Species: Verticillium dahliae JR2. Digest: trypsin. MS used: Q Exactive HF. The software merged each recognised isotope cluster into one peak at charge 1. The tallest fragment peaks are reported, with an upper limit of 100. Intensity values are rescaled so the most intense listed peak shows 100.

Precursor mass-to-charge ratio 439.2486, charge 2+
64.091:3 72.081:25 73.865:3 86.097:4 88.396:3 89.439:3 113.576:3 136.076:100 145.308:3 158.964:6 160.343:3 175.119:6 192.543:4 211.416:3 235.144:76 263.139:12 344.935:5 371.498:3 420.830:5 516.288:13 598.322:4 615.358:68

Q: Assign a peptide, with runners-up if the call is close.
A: YVVNNLR
Assignment confidence: probable
Alternatives: nothing close

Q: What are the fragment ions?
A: 175.119 (y1+), 516.288 (y4+), 615.358 (y5+), 263.139 (b2+), 598.322 (y5-NH3+), 235.144 (a2+), 72.081 (imm(V)), 86.097 (imm(L/I)), 136.076 (imm(Y))

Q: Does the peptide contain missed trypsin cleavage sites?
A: Missed cleavages: none.